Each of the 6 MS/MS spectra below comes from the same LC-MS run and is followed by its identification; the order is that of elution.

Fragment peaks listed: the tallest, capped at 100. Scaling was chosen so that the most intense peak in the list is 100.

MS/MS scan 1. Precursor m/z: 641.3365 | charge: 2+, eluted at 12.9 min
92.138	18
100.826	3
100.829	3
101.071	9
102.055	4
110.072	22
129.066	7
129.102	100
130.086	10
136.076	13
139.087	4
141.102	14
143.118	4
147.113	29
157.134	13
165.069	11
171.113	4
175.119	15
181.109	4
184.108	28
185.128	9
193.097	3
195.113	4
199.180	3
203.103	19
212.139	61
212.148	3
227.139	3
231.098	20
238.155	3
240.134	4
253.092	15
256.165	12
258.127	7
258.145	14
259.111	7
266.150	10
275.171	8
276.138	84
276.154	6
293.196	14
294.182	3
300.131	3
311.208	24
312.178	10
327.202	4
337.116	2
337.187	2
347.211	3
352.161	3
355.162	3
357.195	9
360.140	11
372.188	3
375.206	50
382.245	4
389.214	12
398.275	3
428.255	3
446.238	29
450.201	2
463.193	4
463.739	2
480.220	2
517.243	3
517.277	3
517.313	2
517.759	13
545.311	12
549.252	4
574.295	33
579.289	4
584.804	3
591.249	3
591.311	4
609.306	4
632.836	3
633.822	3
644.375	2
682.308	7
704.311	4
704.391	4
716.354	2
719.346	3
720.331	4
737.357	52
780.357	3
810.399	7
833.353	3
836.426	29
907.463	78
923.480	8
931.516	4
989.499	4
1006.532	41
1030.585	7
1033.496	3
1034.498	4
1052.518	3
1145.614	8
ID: M(+15.99)KVAVYGAGNQK, confident
Modifications: oxidation on M1 | Chemical formula: C55H92N16O17S | Error: +2.9 ppm | Intensity explained: 63% | Precursor neutral mass: 1280.658 Da | Order not fixed by the main ion series: M1-K2
Peak annotations: 101.071: immonium Q; 129.066: internal-GA; 129.102: y1-H2O; 130.086: y1-NH3; 136.076: immonium Y; 143.118: internal-VA-CO; 147.113: y1; 171.113: internal-VA; 212.139: b2-CH4SO; 258.127: b2-H2O; 258.145: y2-NH3; 259.111: b2-NH3; 275.171: y2; 276.138: b2; 300.131: internal-GNQ; 311.208: b3-CH4SO; 347.211: a3; 357.195: b3-H2O; 372.188: y3-NH3; 375.206: b3; 382.245: b4-CH4SO; 389.214: y3; 398.275: internal-KVAV; 446.238: b4; 517.277: y5; 517.313: a5; 545.311: b5; 574.295: y6; 644.375: b6-CH4SO; 720.331: y7-NH3; 737.357: y7; 836.426: b8; 907.463: y9; 1006.532: y10
Probable co-eluting peptide: TEELKDYQEK (2+, m/z 641.81): 231.098: b2; 276.154: y2; 360.140: b3; 682.308: y5; 810.399: y6; 923.480: y7

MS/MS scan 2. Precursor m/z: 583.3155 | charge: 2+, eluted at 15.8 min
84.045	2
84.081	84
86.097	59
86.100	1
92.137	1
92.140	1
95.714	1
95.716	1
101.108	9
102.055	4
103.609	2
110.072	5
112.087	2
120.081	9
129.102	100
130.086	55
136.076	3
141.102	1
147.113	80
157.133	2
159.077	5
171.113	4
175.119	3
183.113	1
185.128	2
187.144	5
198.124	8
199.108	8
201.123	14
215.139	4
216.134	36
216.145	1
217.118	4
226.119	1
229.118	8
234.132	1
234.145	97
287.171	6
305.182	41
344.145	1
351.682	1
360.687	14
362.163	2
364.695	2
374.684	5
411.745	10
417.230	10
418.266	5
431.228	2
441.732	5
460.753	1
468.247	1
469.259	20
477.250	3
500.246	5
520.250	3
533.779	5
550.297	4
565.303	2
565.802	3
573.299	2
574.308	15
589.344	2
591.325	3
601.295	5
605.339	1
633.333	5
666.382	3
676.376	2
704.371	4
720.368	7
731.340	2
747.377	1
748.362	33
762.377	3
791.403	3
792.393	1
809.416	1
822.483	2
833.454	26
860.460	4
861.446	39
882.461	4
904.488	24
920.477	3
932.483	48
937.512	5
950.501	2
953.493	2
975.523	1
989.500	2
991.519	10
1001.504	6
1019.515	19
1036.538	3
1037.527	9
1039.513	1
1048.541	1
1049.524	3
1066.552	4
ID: VEDRTFIASK, confident
Modifications: none | Chemical formula: C51H84N14O17 | Error: +2.2 ppm | Intensity explained: 86% | Precursor neutral mass: 1164.616 Da | Order not fixed by the main ion series: none
Peak annotations: 84.045: immonium E-H2O; 84.081: immonium K-NH3; 86.097: immonium L/I; 101.108: immonium K; 102.055: immonium E; 112.087: immonium R-NH3; 120.081: immonium F; 129.102: y1-H2O; 130.086: y1-NH3; 147.113: y1; 157.133: internal-IA-CO; 159.077: internal-AS; 185.128: internal-IA; 201.123: a2; 216.134: y2-H2O; 217.118: y2-NH3; 229.118: b2; 234.145: y2; 287.171: y3-H2O; 305.182: y3; 344.145: b3; 374.684: b6++; 411.745: y7++; 418.266: y4; 431.228: b7++; 469.259: y8++; 500.246: b4; 520.250: internal-DRTF; 533.779: y9++; 573.299: a5; 574.308: precursor-H2O++; 601.295: b5; 666.382: y6; 720.368: a6; 731.340: b6-NH3; 748.362: b6; 822.483: y7; 833.454: a7; 861.446: b7; 904.488: a8; 920.477: y8-NH3; 932.483: b8; 937.512: y8; 991.519: a9; 1001.504: b9-H2O; 1019.515: b9; 1048.541: y9-H2O; 1049.524: y9-NH3; 1066.552: y9

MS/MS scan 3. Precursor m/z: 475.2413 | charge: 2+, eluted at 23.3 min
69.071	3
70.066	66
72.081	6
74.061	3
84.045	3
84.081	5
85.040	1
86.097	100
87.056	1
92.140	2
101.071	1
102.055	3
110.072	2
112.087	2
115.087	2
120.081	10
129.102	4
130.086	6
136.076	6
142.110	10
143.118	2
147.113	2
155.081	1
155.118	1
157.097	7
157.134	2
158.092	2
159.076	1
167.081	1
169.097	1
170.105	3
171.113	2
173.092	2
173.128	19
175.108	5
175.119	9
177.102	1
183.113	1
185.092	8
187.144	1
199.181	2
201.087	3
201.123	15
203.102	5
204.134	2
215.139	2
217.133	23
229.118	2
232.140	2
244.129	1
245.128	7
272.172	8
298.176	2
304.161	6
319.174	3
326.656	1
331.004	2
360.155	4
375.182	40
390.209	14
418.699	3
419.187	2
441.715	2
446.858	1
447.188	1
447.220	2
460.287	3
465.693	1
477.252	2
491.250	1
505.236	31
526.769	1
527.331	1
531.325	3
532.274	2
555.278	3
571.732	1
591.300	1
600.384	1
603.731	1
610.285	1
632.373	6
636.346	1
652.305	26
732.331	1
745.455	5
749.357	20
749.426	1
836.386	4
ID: ISPFDASGR, confident
Modifications: none | Chemical formula: C41H64N12O14 | Error: +1.6 ppm | Intensity explained: 73% | Precursor neutral mass: 948.468 Da | Order not fixed by the main ion series: none
Peak annotations: 70.066: immonium P; 86.097: immonium L/I; 112.087: immonium R-NH3; 120.081: immonium F; 157.097: internal-SP-CO; 158.092: y1-NH3; 159.076: internal-AS; 167.081: internal-SP-H2O; 173.128: a2; 175.119: y1; 183.113: b2-H2O; 185.092: internal-SP; 201.123: b2; 217.133: internal-PF-CO; 232.140: y2; 245.128: internal-PF; 298.176: b3; 319.174: y3; 326.656: y6++; 360.155: internal-PFD; 375.182: y7++; 390.209: y4; 418.699: y8++; 447.188: internal-SPFD; 505.236: y5; 652.305: y6; 732.331: y7-NH3; 749.357: y7; 836.386: y8
Probable co-eluting peptide: TTLTAAITR (2+, m/z 474.28): 203.102: b2; 460.287: y4; 531.325: y5; 632.373: y6; 745.455: y7

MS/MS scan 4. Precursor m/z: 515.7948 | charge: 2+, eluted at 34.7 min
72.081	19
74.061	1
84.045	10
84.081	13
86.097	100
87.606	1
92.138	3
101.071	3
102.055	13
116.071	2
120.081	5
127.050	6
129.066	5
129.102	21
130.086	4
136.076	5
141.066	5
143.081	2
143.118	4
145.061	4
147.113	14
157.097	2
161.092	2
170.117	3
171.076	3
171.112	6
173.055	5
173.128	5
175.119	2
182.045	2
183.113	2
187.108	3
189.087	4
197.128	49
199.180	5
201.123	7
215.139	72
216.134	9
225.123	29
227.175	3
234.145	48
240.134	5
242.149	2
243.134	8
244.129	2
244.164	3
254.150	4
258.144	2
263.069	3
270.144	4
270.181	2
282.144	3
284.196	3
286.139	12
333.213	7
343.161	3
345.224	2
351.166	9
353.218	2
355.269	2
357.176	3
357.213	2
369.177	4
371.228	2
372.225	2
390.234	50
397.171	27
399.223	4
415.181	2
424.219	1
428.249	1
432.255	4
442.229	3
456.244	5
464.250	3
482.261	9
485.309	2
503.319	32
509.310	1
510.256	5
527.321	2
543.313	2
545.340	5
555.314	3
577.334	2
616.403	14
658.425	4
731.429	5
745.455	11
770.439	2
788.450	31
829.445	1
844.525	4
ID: ELGDIIGVSK, confident
Modifications: none | Chemical formula: C45H79N11O16 | Error: +4.3 ppm | Intensity explained: 72% | From protein: Adenylosuccinate synthetase (purA, B5Y8A7) | Species: Coprothermobacter proteolyticus | Precursor neutral mass: 1029.575 Da | Order not fixed by the main ion series: E1-L2
Peak annotations: 72.081: immonium V; 84.045: immonium E-H2O; 84.081: immonium K-NH3; 86.097: immonium L/I; 102.055: a1; 129.102: y1-H2O; 130.086: y1-NH3; 143.118: internal-LG-CO; 145.061: internal-GD-CO; 147.113: y1; 157.097: internal-GV; 171.112: internal-LG; 173.055: internal-GD; 187.108: internal-VS; 199.180: internal-II-CO; 215.139: a2; 216.134: y2-H2O; 225.123: b2-H2O; 227.175: internal-II; 234.145: y2; 243.134: b2; 244.129: internal-GVS; 270.181: internal-IGV; 282.144: b3-H2O; 284.196: internal-IIG; 286.139: internal-LGD; 333.213: y3; 357.213: y7-H2O++; 372.225: y4-H2O; 390.234: y4; 397.171: b4-H2O; 399.223: internal-LGDI; 415.181: b4; 485.309: y5-H2O; 503.319: y5; 510.256: b5-H2O; 616.403: y6; 731.429: y7; 770.439: y8-H2O; 788.450: y8

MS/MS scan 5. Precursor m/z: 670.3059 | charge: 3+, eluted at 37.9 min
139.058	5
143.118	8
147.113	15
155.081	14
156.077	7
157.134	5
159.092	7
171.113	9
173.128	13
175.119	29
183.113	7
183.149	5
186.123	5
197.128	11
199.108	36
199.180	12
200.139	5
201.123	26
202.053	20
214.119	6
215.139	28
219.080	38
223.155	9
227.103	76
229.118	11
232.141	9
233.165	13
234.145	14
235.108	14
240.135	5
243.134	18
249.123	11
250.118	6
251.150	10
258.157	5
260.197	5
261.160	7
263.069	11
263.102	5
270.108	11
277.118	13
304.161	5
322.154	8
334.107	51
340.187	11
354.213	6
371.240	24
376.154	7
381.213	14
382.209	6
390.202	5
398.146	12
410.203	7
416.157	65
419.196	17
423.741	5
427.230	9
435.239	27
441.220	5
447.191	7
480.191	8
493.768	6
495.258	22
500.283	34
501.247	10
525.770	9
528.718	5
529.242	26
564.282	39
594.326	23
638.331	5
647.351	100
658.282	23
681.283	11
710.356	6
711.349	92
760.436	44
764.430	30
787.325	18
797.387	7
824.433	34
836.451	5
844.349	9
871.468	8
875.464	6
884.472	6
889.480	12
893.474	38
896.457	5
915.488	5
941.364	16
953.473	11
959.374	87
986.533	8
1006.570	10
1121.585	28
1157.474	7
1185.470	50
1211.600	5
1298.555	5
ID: YDHIEEGDPEIFELM(+15.99)R, confident
Modifications: oxidation on M15 | Chemical formula: C88H129N21O31S | Error: +3.7 ppm | Intensity explained: 49% | From protein: Serine hydroxymethyltransferase (glyA, B5Y8G6) | Species: Coprothermobacter proteolyticus | Precursor neutral mass: 2007.896 Da | Order not fixed by the main ion series: Y1-H3
Peak annotations: 175.119: y1; 258.157: y2-CH4SO; 270.108: internal-GDP; 322.154: y2; 340.187: internal-PEI; 371.240: y3-CH4SO; 390.202: internal-EIF; 398.146: b3-H2O; 416.157: b3; 435.239: y3; 480.191: b8++; 493.768: y8-CH4SO++; 500.283: y4-CH4SO; 501.247: a4; 525.770: y8++; 528.718: b9++; 529.242: b4; 564.282: y4; 647.351: y5-CH4SO; 658.282: b5; 711.349: y5; 760.436: y6-CH4SO; 787.325: b6; 824.433: y6; 844.349: b7; 889.480: y7-CH4SO; 941.364: b8-H2O; 953.473: y7; 959.374: b8; 986.533: y8-CH4SO; 1157.474: a10; 1185.470: b10; 1298.555: b11
Probable co-eluting peptide: AM(+15.99)DIEGIVNFSK (2+, m/z 670.33): 147.113: y1; 219.080: b2; 234.145: y2; 334.107: b3; 381.213: y3; 447.191: b4; 495.258: y4; 594.326: y5; 764.430: y7; 893.474: y8; 1121.585: y10

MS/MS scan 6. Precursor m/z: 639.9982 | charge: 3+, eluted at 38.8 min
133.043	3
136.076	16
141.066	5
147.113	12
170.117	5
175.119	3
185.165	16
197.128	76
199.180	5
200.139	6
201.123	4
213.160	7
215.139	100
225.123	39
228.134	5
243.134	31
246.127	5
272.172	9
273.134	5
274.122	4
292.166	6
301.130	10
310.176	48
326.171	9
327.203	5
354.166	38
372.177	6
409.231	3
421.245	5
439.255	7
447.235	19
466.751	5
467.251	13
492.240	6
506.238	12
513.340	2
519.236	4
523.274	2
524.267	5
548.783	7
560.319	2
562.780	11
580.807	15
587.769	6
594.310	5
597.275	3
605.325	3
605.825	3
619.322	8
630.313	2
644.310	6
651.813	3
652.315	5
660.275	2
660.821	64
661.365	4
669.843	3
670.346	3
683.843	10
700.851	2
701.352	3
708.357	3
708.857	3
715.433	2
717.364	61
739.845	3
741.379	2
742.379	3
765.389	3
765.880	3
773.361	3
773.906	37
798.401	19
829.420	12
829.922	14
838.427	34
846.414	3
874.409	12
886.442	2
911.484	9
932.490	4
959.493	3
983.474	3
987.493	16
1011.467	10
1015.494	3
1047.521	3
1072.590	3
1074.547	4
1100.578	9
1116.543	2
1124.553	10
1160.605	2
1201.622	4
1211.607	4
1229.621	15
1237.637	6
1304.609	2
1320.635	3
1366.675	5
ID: ELELLC(+57.02)LDRDTLHYK, confident
Modifications: carbamidomethylation on C6 | Chemical formula: C84H136N22O27S | Error: +3.2 ppm | Intensity explained: 60% | Precursor neutral mass: 1916.973 Da | Order not fixed by the main ion series: E1-L2, R9-D10
Peak annotations: 133.043: immonium C(cam); 136.076: immonium Y; 147.113: y1; 215.139: a2; 225.123: b2-H2O; 243.134: b2; 246.127: internal-LC(+57.02)-CO; 273.134: internal-HY-CO; 274.122: internal-LC(+57.02); 292.166: y2-H2O; 301.130: internal-HY; 310.176: y2; 354.166: b3-H2O; 372.177: b3; 447.235: y3; 466.751: y7++; 467.251: b4-H2O; 524.267: y8++; 560.319: y4; 580.807: y9++; 651.813: y10-H2O++; 652.315: y10-NH3++; 660.821: y10++; 661.365: y5; 708.357: y11-H2O++; 708.857: y11-NH3++; 717.364: y11++; 765.389: y12-NH3++; 773.906: y12++; 829.420: y13-H2O++; 829.922: y13-H2O++ isotope; 838.427: y13++; 886.442: b14++; 932.490: y7; 959.493: precursor++; 1047.521: y8; 1160.605: y9; 1320.635: y10

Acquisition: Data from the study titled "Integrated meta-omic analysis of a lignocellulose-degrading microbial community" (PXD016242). The sample: organism: SEM1b microbial consortium (Ruminiclostridium thermocellum, Coprothermobacter proteolyticus, Methanothermobacter thermautotrophicus and others); material: cells from culture; medium: spruce cellulose medium; time: 23 h. Protease used: trypsin. The measurements used Q Exactive as the mass spectrometer and HCD for fragmentation.